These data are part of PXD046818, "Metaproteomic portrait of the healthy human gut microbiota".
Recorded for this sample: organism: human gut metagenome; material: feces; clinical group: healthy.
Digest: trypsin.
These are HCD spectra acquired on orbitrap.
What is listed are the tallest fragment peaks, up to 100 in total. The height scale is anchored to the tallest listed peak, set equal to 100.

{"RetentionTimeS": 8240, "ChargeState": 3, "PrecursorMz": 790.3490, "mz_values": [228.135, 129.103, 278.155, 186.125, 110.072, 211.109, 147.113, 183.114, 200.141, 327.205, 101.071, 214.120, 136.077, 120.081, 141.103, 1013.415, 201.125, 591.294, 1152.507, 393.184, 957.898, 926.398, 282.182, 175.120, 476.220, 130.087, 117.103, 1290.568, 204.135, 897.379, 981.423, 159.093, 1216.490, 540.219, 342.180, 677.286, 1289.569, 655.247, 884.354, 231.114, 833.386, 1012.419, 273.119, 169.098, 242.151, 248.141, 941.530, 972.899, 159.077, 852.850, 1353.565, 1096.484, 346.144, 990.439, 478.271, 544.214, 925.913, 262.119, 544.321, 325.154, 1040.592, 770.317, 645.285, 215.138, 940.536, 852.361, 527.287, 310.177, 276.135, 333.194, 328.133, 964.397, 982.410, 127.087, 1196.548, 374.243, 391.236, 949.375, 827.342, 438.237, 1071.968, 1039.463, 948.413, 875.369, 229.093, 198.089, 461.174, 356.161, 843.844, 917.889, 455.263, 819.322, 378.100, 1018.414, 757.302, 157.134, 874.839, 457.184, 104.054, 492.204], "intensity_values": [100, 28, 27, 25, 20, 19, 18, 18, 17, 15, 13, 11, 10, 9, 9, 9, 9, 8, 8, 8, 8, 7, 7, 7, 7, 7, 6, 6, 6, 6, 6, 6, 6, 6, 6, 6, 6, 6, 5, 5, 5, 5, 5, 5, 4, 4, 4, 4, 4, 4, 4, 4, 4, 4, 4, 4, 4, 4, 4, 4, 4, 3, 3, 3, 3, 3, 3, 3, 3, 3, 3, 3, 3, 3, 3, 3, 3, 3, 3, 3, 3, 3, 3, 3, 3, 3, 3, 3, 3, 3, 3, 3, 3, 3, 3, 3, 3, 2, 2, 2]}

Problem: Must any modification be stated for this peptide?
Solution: Yes, as follows: oxidation on M17.

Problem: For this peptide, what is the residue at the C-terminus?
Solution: K, that is, lysine.

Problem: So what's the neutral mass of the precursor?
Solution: 2368.025 Da. Working: subtract the proton mass 1.00728 from the m/z, then multiply by 3.

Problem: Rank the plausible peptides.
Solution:
1. INVQFNNGEHGFDNKDM[Oxidation]DMK, 99%

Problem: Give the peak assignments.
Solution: 101.07 imm Q | 104.05 imm M | 110.07 imm H | 120.08 imm F | 129.10 y_1-H2O | 130.09 y_1-NH3 | 147.11 y_1 | 186.13 internal-NV-CO | 200.14 a_2 | 211.11 b_2-NH3 | 214.12 internal-NV | 228.14 b_2 | 229.09 internal-NN | 248.14 internal-QF-CO | 262.12 internal-FN | 276.14 internal-QF | 278.16 y_2 | 310.18 b_3-NH3 | 327.21 b_3 | 342.18 internal-NVQ | 378.10 internal-DM[Oxidation]D | 393.18 y_3 | 438.24 b_4-NH3 | 455.26 b_4 | 457.18 internal-HGFD | 476.22 y_4-CH4SO | 540.22 y_4 | 645.29 y_11-CH4SO(2+) | 655.25 y_5 | 677.29 y_11(2+) | 770.32 y_13(2+) | 827.34 y_14(2+) | 833.39 y_7-CH4SO | 852.36 y_15-CH4SO(2+) | 884.35 y_15(2+) | 897.38 y_7 | 948.41 y_8-CH4SO | 949.38 y_16-NH3(2+) | 957.90 y_16(2+) | 1012.42 y_8 | 1013.42 y_17-NH3(2+) | 1152.51 y_10-CH4SO | 1289.57 y_11-CH4SO | 1290.57 y_11-CH4SO iso1 | 1353.57 y_11

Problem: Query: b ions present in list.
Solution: b2, b3 and b4.

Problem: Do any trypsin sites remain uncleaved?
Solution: The number of missed sites is 1: after K15.

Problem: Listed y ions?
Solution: y1, y2, y3, y4, y5, y7, y8, y11, y13, y14, y15 and y16.